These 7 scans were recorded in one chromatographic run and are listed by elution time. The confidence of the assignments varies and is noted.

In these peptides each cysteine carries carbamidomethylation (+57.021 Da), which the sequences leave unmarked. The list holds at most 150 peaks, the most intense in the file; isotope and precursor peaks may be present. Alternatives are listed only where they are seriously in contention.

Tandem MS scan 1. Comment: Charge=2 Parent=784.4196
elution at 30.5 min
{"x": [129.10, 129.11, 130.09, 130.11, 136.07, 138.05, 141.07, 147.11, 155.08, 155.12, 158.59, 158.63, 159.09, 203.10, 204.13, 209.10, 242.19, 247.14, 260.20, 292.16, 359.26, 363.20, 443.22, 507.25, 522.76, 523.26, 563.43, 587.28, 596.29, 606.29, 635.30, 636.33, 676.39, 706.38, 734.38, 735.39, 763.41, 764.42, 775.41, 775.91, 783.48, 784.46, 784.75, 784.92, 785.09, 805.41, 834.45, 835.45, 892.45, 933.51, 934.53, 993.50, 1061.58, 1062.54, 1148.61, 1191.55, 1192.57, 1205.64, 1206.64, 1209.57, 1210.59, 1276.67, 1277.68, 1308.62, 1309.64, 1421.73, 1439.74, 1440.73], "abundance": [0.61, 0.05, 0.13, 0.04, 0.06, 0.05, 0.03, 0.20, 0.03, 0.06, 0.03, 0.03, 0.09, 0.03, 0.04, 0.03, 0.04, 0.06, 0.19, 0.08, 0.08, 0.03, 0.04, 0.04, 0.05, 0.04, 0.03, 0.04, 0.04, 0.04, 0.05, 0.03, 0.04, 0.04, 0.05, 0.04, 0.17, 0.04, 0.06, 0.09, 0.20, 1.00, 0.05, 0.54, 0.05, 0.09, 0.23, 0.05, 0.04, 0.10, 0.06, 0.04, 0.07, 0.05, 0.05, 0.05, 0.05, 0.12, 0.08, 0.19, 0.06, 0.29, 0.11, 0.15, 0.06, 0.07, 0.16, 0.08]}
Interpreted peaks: 147.11 is y1, 260.20 is y2, 359.26 is y3, 676.39 is y6, 763.41 is y7, 834.45 is y8, 933.51 is y9, 1061.58 is y10, 1148.61 is y11, 1205.64 is y12, 1276.67 is y13, 1439.74 is y14, 292.16 is b2, 363.20 is b3, 507.25 is b5, 635.30 is b6, 734.38 is b7, 805.41 is b8, 892.45 is b9, 993.50 is b10, 1209.57 is b12, 1308.62 is b13, 1421.73 is b14, 129.10 is y1-H2O, 130.09 is y1-NH3, 242.19 is y2-H2O, 1191.55 is b12-H2O, 596.29 is b12-H2O++, 775.41 is precursor-H2O++, 775.91 is precursor-NH3++, 136.07 is immonium Y, 130.11 is y1-H2O isotope, 735.39 is b7 isotope, 764.42 is y7 isotope, 1206.64 is y12 isotope, 1277.68 is y13 isotope, 1309.64 is b13 isotope, 1440.73 is y14 isotope
Candidates, best first:
1) KYAGSQVASTSEVLK [near certain, 99%]
Mods: none
Molecular formula: C68H114N18O24

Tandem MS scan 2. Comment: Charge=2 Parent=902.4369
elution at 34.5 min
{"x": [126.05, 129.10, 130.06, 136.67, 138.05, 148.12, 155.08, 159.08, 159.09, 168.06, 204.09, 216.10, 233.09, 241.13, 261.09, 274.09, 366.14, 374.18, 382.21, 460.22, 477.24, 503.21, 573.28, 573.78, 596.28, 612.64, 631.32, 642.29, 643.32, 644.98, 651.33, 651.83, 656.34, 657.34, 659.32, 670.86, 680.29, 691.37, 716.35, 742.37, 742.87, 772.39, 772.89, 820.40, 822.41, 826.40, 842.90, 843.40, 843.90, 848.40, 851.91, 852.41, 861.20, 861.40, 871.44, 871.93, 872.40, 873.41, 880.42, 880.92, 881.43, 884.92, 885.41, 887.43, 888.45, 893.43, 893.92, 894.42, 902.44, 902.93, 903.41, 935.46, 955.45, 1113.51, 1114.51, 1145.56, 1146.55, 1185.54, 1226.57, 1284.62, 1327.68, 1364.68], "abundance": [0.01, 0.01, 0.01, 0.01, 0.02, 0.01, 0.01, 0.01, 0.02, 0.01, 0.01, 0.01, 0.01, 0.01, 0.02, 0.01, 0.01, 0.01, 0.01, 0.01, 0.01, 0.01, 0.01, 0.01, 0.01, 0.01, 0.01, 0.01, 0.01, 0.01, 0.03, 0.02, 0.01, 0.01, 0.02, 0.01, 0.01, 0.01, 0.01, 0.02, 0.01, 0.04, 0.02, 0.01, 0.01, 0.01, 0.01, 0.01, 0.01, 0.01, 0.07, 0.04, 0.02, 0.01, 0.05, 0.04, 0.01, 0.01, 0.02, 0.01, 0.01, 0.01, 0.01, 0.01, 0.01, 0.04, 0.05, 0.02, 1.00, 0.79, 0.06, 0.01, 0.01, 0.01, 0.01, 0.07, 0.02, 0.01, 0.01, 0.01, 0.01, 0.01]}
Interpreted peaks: 477.24 is y5, 691.37 is y7, 820.40 is y8, 1145.56 is y12, 573.28 is y12++, 651.33 is y13++, 772.39 is y15++, 261.09 is b2, 374.18 is b3, 503.21 is b4, 659.32 is b5, 1113.51 is b10, 1226.57 is b11, 742.37 is b13++, 842.90 is b16++, 460.22 is y5-NH3, 1284.62 is y13-NH3, 642.29 is b5-NH3, 233.09 is a2, 631.32 is a5, 893.43 is precursor-H2O++, 902.44 is precursor++, 155.08 is internal PG, 573.78 is y12++ isotope, 651.83 is y13++ isotope, 742.87 is b13++ isotope, 772.89 is y15++ isotope, 843.40 is b16++ isotope, 843.90 is b16++ 2nd isotope, 893.92 is precursor-H2O++ isotope, 894.42 is precursor-H2O++ 2nd isotope, 902.93 is precursor++ isotope, 1114.51 is b10 isotope
Candidates, best first:
1) MELERPGGNEITRGGST [near certain, 99%]
Mods: none
Molecular formula: C72H122N24O28S

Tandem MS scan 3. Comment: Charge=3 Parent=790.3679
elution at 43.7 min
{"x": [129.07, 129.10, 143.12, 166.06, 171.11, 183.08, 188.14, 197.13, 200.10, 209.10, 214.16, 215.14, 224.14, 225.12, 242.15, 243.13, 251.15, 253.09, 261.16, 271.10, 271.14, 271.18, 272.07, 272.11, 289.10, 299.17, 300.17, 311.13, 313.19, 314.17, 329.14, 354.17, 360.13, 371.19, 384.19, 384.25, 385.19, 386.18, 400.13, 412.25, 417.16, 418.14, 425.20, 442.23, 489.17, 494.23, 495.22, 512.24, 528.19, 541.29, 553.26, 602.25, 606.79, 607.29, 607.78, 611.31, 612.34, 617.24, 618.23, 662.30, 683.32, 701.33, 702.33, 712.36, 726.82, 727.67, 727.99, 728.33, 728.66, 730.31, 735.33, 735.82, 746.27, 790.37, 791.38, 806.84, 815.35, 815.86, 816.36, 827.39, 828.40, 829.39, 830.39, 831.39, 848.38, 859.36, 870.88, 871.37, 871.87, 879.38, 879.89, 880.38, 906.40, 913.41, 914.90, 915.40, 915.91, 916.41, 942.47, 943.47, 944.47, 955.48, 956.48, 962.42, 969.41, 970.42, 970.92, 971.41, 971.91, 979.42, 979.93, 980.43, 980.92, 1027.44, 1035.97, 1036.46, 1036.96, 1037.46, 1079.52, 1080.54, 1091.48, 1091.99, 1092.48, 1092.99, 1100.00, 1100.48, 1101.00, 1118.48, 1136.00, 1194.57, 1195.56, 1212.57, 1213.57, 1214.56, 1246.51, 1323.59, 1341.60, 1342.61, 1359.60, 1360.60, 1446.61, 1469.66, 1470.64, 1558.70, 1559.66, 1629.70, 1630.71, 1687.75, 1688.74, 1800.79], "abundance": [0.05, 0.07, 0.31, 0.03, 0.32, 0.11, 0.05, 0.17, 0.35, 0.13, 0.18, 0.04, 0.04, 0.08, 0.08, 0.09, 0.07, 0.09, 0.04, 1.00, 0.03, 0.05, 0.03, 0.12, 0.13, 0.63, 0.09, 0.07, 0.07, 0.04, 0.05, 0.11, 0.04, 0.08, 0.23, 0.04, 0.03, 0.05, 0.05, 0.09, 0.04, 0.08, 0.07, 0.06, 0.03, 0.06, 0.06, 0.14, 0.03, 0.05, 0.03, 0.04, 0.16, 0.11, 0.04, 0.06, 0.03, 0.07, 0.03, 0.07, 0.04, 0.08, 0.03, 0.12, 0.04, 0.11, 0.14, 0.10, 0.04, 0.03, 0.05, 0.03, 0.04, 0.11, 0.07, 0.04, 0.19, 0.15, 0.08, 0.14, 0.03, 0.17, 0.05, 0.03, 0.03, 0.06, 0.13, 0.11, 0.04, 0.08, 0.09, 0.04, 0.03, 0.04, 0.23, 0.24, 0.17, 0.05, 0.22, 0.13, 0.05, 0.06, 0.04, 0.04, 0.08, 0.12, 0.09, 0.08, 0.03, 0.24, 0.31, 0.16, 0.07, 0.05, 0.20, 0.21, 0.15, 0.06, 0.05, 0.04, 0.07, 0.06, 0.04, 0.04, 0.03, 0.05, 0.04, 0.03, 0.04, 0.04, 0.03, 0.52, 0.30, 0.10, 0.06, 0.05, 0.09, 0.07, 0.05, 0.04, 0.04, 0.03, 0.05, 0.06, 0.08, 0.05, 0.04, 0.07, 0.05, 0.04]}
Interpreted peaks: 271.10 is y2, 384.19 is y3, 512.24 is y4, 611.31 is y5, 712.36 is y6, 827.39 is y7, 955.48 is y8, 1212.57 is y10, 606.79 is y10++, 1341.60 is y11, 1469.66 is y12, 735.33 is y12++, 1629.70 is y13, 815.35 is y13++, 879.38 is y14++, 914.90 is y15++, 979.42 is y16++, 1035.97 is y17++, 1100.00 is y18++, 171.11 is b2, 299.17 is b3, 412.25 is b4, 541.29 is b5, 612.34 is b6, 879.89 is b15++, 253.09 is y2-H2O, 494.23 is y4-H2O, 495.22 is y4-NH3, 1194.57 is y10-H2O, 1323.59 is y11-H2O, 662.30 is y11-H2O++, 726.82 is y12-NH3++, 806.84 is y13-NH3++, 970.42 is y16-H2O++, 1027.44 is y17-NH3++, 1091.48 is y18-NH3++, 143.12 is a2, 271.18 is a3, 790.37 is precursor+++, 200.10 is internal AQ, 214.16 is internal QL-CO, 215.14 is internal LE-CO, 225.12 is internal LE-H2O, 242.15 is internal QL, 243.13 is internal LE, 251.15 is internal IH, 289.10 is internal QC, 311.13 is internal EAQ-H2O, 313.19 is internal AQL, 314.17 is internal LEA, 329.14 is internal EAQ, 360.13 is internal AQC, 371.19 is internal QLE, 386.18 is internal PCK, 400.13 is internal CQE-H2O, 417.16 is internal QCQ, 418.14 is internal CQE, 442.23 is internal AQLE, 489.17 is internal EAQC, 701.33 is internal PCKDTV, 300.17 is b3 isotope, 385.19 is y3 isotope, 607.29 is y10++ isotope, 702.33 is internal PCKDTV isotope, 735.82 is y12++ isotope, 815.86 is y13++ isotope, 816.36 is y13++ 2nd isotope, 915.40 is y15++ isotope, 915.91 is y15++ 2nd isotope, 916.41 is y15++ 3rd isotope, 956.48 is y8 isotope, 970.92 is y16-H2O++ isotope, 971.41 is y16-H2O++ 2nd isotope, 979.93 is y16++ isotope, 980.43 is y16++ 2nd isotope, 980.92 is y16++ 3rd isotope, 1036.46 is y17++ isotope, 1036.96 is y17++ 2nd isotope, 1037.46 is y17++ 3rd isotope, 1091.99 is y18-NH3++ isotope, 1092.48 is y18-NH3++ 2nd isotope, 1092.99 is y18-NH3++ 3rd isotope, 1213.57 is y10 isotope, 1214.56 is y10 2nd isotope, 1342.61 is y11 isotope, 1630.71 is y13 isotope
Candidates, best first:
1) VAQLEAQCQEPCKDTVQIHD [near certain, 99%]
Mods: only the fixed ones
Molecular formula: C97H157N29O36S2

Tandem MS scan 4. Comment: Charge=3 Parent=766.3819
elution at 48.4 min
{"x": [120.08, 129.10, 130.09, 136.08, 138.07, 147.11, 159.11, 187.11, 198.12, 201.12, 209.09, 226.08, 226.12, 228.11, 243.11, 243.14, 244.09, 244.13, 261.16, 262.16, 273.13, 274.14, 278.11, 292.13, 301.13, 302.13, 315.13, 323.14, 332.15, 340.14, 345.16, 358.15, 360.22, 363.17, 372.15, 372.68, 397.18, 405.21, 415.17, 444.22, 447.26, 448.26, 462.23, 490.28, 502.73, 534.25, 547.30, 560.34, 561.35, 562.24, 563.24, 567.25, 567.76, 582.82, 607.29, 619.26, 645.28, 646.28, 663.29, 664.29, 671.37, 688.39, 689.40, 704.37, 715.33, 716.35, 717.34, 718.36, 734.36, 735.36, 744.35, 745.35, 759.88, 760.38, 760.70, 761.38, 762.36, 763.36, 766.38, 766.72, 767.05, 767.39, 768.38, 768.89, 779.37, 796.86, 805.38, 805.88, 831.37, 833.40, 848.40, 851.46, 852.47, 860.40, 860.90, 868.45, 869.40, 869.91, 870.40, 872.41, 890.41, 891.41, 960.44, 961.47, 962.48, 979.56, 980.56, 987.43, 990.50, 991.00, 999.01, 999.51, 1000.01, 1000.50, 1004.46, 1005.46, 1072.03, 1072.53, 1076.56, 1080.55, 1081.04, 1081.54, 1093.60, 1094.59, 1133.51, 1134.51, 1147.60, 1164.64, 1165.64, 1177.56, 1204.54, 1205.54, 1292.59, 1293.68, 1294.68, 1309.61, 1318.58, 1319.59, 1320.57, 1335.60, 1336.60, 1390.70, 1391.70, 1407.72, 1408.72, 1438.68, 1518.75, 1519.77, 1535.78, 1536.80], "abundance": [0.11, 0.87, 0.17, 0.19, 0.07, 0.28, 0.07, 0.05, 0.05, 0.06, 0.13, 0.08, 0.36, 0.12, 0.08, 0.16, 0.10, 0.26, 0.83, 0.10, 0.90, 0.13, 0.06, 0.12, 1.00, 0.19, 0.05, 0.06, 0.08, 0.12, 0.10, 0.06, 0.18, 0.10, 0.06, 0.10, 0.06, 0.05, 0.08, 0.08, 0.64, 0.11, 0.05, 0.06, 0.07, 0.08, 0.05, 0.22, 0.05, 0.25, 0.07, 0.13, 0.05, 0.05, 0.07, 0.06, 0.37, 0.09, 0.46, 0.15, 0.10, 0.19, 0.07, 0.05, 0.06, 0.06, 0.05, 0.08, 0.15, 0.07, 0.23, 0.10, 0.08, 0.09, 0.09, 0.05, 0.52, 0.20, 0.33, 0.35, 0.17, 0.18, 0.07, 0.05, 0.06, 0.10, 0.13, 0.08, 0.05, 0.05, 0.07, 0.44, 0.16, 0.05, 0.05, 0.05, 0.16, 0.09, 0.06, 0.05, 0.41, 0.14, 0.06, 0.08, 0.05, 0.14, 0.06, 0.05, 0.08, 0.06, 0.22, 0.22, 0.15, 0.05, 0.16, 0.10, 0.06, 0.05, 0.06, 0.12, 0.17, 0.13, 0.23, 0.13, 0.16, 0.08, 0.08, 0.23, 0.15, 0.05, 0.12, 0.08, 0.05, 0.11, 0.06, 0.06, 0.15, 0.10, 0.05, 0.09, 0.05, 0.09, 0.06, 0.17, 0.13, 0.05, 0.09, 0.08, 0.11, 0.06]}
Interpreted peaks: 147.11 is y1, 261.16 is y2, 360.22 is y3, 447.26 is y4, 560.34 is y5, 688.39 is y6, 851.46 is y7, 979.56 is y8, 490.28 is y8++, 1093.60 is y9, 547.30 is y9++, 1164.64 is y10, 582.82 is y10++, 1293.68 is y11, 1407.72 is y12, 704.37 is y12++, 1535.78 is y13, 868.45 is y15++, 999.01 is y18++, 1080.55 is y19++, 301.13 is b2, 358.15 is b3, 415.17 is b4, 562.24 is b5, 663.29 is b6, 332.15 is b6++, 762.36 is b7, 890.41 is b8, 1004.46 is b9, 502.73 is b9++, 1133.51 is b10, 567.25 is b10++, 1204.54 is b11, 1318.58 is b12, 805.38 is b14++, 869.40 is b15++, 129.10 is y1-H2O, 130.09 is y1-NH3, 243.14 is y2-H2O, 244.13 is y2-NH3, 671.37 is y6-NH3, 1076.56 is y9-NH3, 1390.70 is y12-NH3, 1518.75 is y13-NH3, 759.88 is y13-NH3++, 990.50 is y18-NH3++, 1072.03 is y19-NH3++, 340.14 is b3-H2O, 645.28 is b6-H2O, 323.14 is b6-H2O++, 744.35 is b7-H2O, 372.68 is b7-H2O++, 872.41 is b8-H2O, 987.43 is b9-NH3, 715.33 is b13-NH3++, 796.86 is b14-NH3++, 860.40 is b15-H2O++, 860.90 is b15-NH3++, 273.13 is a2, 534.25 is a5, 734.36 is a7, 760.38 is precursor-H2O+++, 766.38 is precursor+++, 159.11 is internal SV-CO, 187.11 is internal SV, 201.12 is internal TV, 226.08 is internal NE-H2O, 243.11 is internal QN, 244.09 is internal NE, 278.11 is internal YGG, 292.13 is internal YQ, 315.13 is internal NEA, 363.17 is internal GGFT, 372.15 is internal QNE, 405.21 is internal YQI, 120.08 is immonium F, 136.08 is immonium Y, 262.16 is y2 isotope, 274.14 is a2 isotope, 302.13 is b2 isotope, 448.26 is y4 isotope, 561.35 is y5 isotope, 563.24 is b5 isotope, 567.76 is b10++ isotope, 646.28 is b6-H2O isotope, 664.29 is b6 isotope, 689.40 is y6 isotope, 735.36 is a7 isotope, 745.35 is b7-H2O isotope, 763.36 is b7 isotope, 766.72 is precursor+++ isotope, 767.05 is precursor+++ 2nd isotope, 767.39 is precursor+++ 3rd isotope, 805.88 is b14++ isotope, 852.47 is y7 isotope, 869.91 is b15++ isotope, 891.41 is b8 isotope, 991.00 is y18-NH3++ isotope, 999.51 is y18++ isotope, 1000.01 is y18++ 2nd isotope, 1005.46 is b9 isotope, 1072.53 is y19-NH3++ isotope, 1134.51 is b10 isotope, 1165.64 is y10 isotope, 1205.54 is b11 isotope, 1294.68 is y11 isotope, 1391.70 is y12-NH3 isotope, 1408.72 is y12 isotope, 1519.77 is y13-NH3 isotope, 1536.80 is y13 isotope
Candidates, best first:
1) HYGGFTVQNEANKYQISVNK [near certain, 99%]
Mods: none
Molecular formula: C102H153N29O32

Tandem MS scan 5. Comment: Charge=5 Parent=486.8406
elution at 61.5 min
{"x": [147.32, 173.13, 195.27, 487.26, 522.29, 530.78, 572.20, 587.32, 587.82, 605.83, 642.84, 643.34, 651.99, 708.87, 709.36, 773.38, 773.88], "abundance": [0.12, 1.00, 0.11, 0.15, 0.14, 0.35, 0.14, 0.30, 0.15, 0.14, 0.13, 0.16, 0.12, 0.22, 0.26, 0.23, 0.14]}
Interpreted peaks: 530.78 is y8++, 587.32 is y9++, 708.87 is y11++, 773.38 is y12++, 651.99 is y16+++, 642.84 is y10-NH3++, 173.13 is a2, 587.82 is y9++ isotope, 773.88 is y12++ isotope
Candidates, best first:
1) SIEM[+15.9949]HGTLEDQLSHLRQYEK [likely, 80%]
2) SIEMH[+15.9949]GTLEDQLSHLRQYEK [long shot, 5%]
3) another sequence or form [long shot, 15%]

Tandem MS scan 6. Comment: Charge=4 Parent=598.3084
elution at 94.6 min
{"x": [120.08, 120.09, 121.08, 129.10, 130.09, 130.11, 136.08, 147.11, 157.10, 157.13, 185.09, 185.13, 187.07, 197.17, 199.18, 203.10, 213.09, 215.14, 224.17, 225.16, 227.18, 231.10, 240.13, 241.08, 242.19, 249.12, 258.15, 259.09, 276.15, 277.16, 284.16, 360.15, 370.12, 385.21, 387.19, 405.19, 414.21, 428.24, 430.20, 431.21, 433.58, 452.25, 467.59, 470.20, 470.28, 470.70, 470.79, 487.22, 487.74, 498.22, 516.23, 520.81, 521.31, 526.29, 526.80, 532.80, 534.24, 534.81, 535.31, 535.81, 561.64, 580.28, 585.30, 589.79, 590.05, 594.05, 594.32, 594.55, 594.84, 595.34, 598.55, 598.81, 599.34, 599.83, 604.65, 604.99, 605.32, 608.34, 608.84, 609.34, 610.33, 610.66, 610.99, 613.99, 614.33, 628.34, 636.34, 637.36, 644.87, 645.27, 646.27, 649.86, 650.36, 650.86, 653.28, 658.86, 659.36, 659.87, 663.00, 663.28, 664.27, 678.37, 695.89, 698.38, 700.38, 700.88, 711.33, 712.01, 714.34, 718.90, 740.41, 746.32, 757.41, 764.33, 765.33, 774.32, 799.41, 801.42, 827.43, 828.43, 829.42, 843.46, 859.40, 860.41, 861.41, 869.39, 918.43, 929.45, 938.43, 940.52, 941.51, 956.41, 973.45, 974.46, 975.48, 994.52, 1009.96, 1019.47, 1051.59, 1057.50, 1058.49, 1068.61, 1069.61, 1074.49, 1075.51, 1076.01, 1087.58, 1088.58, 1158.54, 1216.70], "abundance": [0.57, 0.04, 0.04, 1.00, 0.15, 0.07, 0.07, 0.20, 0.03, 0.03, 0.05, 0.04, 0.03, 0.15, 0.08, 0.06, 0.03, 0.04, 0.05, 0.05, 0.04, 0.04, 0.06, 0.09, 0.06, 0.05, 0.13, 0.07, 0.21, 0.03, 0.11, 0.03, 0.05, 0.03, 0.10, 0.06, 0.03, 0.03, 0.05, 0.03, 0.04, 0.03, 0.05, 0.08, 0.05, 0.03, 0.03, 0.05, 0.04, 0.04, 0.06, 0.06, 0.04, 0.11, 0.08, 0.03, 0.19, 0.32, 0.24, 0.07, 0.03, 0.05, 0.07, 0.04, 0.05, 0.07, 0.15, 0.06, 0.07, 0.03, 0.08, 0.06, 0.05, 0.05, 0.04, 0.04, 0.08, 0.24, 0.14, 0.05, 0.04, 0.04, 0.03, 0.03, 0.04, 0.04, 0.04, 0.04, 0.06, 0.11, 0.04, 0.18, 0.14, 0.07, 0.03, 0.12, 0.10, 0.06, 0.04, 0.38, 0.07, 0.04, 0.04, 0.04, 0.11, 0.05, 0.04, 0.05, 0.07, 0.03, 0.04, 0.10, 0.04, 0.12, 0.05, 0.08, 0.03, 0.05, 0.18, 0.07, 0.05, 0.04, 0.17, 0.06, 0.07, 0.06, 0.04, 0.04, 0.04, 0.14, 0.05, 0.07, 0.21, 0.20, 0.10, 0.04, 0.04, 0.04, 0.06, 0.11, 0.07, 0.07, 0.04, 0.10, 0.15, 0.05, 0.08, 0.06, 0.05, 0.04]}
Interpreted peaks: 147.11 is y1, 276.15 is y2, 405.19 is y3, 203.10 is y3++, 534.24 is y4, 663.28 is y5, 746.32 is y6, 859.40 is y7, 430.20 is y7++, 973.45 is y8, 487.22 is y8++, 1074.49 is y9, 242.19 is b2, 470.28 is b8++, 1068.61 is b9, 534.81 is b9++, 608.34 is b10++, 658.86 is b11++, 129.10 is y1-H2O, 130.09 is y1-NH3, 258.15 is y2-H2O, 387.19 is y3-H2O, 516.23 is y4-H2O, 645.27 is y5-H2O, 956.41 is y8-NH3, 653.28 is y11-NH3++, 1009.96 is y17-NH3++, 224.17 is b2-H2O, 225.16 is b2-NH3, 526.29 is b9-NH3++, 649.86 is b11-H2O++, 700.38 is b12-H2O++, 757.41 is b13-H2O++, 594.05 is precursor-NH3++++, 157.13 is internal IA-CO, 185.09 is internal T[-18.0106]E-CO, 185.13 is internal IA, 199.18 is internal LL-CO, 213.09 is internal T[-18.0106]E, 227.18 is internal LL, 231.10 is internal EE-CO, 241.08 is internal EE-H2O, 249.12 is internal FT, 259.09 is internal EE, 120.08 is immonium F, 121.08 is immonium F isotope, 130.11 is y1-H2O isotope, 277.16 is y2 isotope, 526.80 is b9-NH3++ isotope, 535.31 is b9++ isotope, 535.81 is b9++ 2nd isotope, 608.84 is b10++ isotope, 609.34 is b10++ 2nd isotope, 646.27 is y5-H2O isotope, 650.36 is b11-H2O++ isotope, 650.86 is b11-H2O++ 2nd isotope, 659.36 is b11++ isotope, 659.87 is b11++ 2nd isotope, 700.88 is b12-H2O++ isotope, 860.41 is y7 isotope, 974.46 is y8 isotope, 1069.61 is b9 isotope
Candidates, best first:
1) KLLEDRIAEFTTNLT[-18.0106]EEEEK [toss-up, 50%]
2) KLLEDRIAEFTT[-18.0106]NLTEEEEK [long shot, 20%]
3) another sequence or form [long shot, 30%]

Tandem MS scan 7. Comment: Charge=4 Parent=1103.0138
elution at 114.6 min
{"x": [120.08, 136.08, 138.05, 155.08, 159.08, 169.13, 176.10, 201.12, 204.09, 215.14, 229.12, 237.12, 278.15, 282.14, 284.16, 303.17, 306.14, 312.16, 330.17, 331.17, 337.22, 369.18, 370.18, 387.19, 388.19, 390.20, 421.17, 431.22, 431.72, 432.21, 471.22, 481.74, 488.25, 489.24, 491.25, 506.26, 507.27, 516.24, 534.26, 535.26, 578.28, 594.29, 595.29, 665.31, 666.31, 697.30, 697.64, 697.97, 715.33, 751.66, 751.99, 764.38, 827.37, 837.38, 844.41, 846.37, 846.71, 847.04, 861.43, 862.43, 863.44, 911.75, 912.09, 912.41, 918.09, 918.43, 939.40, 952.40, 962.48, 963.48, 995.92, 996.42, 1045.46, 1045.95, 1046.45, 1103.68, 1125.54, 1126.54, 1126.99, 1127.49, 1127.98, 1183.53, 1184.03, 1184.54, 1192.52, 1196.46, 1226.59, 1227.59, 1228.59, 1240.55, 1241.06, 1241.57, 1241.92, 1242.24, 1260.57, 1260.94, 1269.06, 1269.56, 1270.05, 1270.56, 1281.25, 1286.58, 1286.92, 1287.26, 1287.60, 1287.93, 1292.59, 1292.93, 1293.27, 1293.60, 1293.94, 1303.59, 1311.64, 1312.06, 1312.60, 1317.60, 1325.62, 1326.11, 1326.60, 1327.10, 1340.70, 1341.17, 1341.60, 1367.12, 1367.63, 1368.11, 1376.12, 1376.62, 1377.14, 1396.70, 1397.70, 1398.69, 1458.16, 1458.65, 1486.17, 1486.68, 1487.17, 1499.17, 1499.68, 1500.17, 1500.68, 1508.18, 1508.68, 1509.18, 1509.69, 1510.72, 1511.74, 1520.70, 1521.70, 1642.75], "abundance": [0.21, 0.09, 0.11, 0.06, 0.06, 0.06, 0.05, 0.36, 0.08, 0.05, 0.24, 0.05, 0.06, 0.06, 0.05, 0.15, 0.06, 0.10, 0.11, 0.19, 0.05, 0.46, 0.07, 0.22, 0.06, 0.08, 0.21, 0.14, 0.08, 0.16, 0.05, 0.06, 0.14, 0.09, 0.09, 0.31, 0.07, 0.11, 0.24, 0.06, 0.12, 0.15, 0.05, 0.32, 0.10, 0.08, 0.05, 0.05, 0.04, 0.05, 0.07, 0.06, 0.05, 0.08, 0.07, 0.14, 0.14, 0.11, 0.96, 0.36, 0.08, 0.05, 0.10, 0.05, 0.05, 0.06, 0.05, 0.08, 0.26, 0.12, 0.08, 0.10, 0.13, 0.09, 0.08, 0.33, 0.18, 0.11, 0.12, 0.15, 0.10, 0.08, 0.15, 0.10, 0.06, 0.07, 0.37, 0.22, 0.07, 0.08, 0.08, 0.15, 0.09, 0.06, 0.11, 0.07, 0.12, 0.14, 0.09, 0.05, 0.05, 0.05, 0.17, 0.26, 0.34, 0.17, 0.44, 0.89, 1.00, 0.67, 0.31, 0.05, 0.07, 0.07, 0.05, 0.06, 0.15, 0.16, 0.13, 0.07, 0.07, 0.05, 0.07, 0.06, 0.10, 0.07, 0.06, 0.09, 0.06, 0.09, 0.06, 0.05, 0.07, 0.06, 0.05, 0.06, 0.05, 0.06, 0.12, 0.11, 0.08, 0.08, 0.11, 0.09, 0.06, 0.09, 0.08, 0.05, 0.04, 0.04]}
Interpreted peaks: 390.20 is y3, 491.25 is y4, 578.28 is y5, 665.31 is y6, 764.38 is y7, 861.43 is y8, 431.22 is y8++, 962.48 is y9, 481.74 is y9++, 1125.54 is y10, 1226.59 is y11, 1396.70 is y13, 1341.17 is y23++, 1292.59 is y34+++, 229.12 is b2, 330.17 is b3, 387.19 is b4, 534.26 is b5, 1312.06 is b23++, 1642.75 is b29++, 1183.53 is b31+++, 237.12 is y4-H2O++, 844.41 is y8-NH3, 312.16 is b3-H2O, 369.18 is b4-H2O, 516.24 is b5-H2O, 201.12 is a2, 506.26 is a5, 155.08 is internal PG, 159.08 is internal TG, 215.14 is internal LT, 284.16 is internal PVS, 306.14 is internal TGF, 471.22 is internal LNDQ, 594.29 is internal PGPLND, 120.08 is immonium F, 136.08 is immonium Y, 370.18 is b4-H2O isotope, 388.19 is b4 isotope, 431.72 is y8++ isotope, 507.27 is a5 isotope, 535.26 is b5 isotope, 595.29 is internal PGPLND isotope, 666.31 is y6 isotope, 862.43 is y8 isotope, 863.44 is y8 2nd isotope, 963.48 is y9 isotope, 1126.54 is y10 isotope, 1227.59 is y11 isotope, 1228.59 is y11 2nd isotope, 1292.93 is y34+++ isotope, 1293.27 is y34+++ 2nd isotope, 1293.60 is y34+++ 3rd isotope, 1397.70 is y13 isotope
Candidates, best first:
1) DLTGFPGPLNDQDNEDCIN[+0.9840]RHNVYINGITYTPVSSTNEK [long shot, 15%]
2) DLTGFPGPLNDQDNEDCINRHN[+0.9840]VYINGITYTPVSSTNEK [long shot, 15%]
3) DLTGFPGPLNDQDNEDCINRHNVYIN[+0.9840]GITYTPVSSTNEK [long shot, 15%]
4) DLTGFPGPLN[+0.9840]DQDNEDCINRHNVYINGITYTPVSSTNEK [long shot, 10%]
5) another sequence or form [toss-up, 45%]

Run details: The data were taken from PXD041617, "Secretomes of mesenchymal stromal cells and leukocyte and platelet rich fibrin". Organism of origin: Homo sapiens. Conditioned media (48 h supplement-free culture or L-PRF), 3 kDa ultrafiltration, BCA assay, 10 µg protein trypsin digested; 0.5 µg peptides on Ultimate 3000 nano-LC with Orbitrap Exploris 480, label-free quantitation. Sample details: material: L-PRF conditioned medium; extract: conditioned medium, 3 kDa ultrafiltration. Proteolysis was carried out with trypsin. Note that fragmentation was by HCD.